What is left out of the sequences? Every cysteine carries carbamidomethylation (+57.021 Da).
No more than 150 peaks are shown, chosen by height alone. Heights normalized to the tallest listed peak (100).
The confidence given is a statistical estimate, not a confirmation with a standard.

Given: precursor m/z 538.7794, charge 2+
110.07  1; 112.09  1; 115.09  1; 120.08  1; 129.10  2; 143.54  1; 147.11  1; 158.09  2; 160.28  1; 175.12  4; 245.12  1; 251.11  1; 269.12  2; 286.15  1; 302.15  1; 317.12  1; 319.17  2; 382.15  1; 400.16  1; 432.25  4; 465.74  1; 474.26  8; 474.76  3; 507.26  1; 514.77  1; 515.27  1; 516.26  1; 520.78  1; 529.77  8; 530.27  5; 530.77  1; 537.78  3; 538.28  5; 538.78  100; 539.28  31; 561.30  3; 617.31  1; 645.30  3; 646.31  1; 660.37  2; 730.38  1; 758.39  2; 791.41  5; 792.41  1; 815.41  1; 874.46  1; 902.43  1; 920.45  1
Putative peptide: ERMVEIGSR (99%)
Formula: C43H77N15O15S; Theoretical neutral mass: 1075.5444 Da; Intensity explained: 89%; Cleavages seen: 8 of 8; Neutral mass: 1075.544 Da; Order not fixed by the main ion series: none
Annotation: 538.78 -> parent++ | 539.28 -> parent++ iso1 | 474.26 -> y8++ | 529.77 -> parent-H2O++ | 530.27 -> parent-H2O++ iso1 | 791.41 -> y7+ | 432.25 -> y4+ | 175.12 -> y1+ | 645.30 -> b5+ | 561.30 -> y5+ | 474.76 -> y8++ iso1 | 660.37 -> y6+ | 269.12 -> b2-NH3+ | 158.09 -> y1-NH3+ | 758.39 -> b6+ | 319.17 -> y3+ | 465.74 -> y8-NH3++ | 815.41 -> b7+ | 902.43 -> b8+ | 792.41 -> y7+ iso1 | 112.09 -> R-NH3 immonium | 286.15 -> b2+ | 400.16 -> b3-NH3+ | 245.12 -> y2-NH3+ | 302.15 -> y3-NH3+ | 516.26 -> b4+ | 646.31 -> b5+ iso1

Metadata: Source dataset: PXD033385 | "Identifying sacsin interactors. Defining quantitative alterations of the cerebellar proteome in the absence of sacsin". The study's record names Homo sapiens and Mus musculus. Experimental condition: strain: C57BL/6; material: cerebellum; genotype: Sacs knockout; extract: whole tissue lysate (8 M urea); method: Orbitrap Exploris 480. Peptides were generated by digestion with trypsin. The experiment used HCD for fragmentation.